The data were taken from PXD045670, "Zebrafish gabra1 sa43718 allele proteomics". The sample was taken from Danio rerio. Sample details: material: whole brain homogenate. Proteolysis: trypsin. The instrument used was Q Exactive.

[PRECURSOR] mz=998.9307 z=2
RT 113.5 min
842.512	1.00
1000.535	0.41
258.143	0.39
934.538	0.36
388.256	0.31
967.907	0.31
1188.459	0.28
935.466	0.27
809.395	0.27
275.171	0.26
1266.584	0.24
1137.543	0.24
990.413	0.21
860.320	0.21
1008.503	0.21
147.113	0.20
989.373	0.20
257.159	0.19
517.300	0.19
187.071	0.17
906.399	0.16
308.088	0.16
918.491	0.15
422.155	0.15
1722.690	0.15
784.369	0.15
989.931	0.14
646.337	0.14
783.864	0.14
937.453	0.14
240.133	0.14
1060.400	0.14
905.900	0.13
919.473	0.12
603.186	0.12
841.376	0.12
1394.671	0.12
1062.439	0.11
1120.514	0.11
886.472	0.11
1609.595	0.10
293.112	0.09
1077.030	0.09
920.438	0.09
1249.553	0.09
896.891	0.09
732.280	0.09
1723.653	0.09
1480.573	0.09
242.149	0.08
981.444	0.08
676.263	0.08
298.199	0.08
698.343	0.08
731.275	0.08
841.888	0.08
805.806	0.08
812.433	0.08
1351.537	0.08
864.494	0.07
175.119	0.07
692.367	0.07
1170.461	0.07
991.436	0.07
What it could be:
  ADEDGDKEEAQYEELQK	very high
PTMs: none
Chemical formula: C82H125N21O37
Precursor error: -3.8 ppm
Share of listed intensity explained: 61%
Order not fixed by the main ion series: A1-D2, G5-D6
Ion assignments:
147.11	y(1)
275.17	y(2)
388.26	y(3)
517.30	y(4)
646.34	y(5)
809.40	y(6)
937.45	y(7)
1008.50	y(8)
1137.54	y(9)
1266.58	y(10)
1394.67	y(11)
783.86	y(13)(2+)
841.38	y(14)(2+)
905.90	y(15)(2+)
187.07	b(2)
603.19	b(6)
731.28	b(7)
860.32	b(8)
989.37	b(9)
1060.40	b(10)
1188.46	b(11)
1351.54	b(12)
676.26	b(12)(2+)
1480.57	b(13)
1609.60	b(14)
1722.69	b(15)
257.16	y(2)-H2O
258.14	y(2)-NH3
920.44	y(7)-NH3
1120.51	y(9)-NH3
1249.55	y(10)-NH3
896.89	y(15)-H2O(2+)
422.16	b(8)-NH3(2+)
1170.46	b(11)-H2O
732.28	b(13)-NH3(2+)
989.93	precursor-H2O(2+)
990.41	precursor-NH3(2+)
242.15	LQ internal
293.11	YE internal
784.37	y(13)(2+) 13C
906.40	y(15)(2+) 13C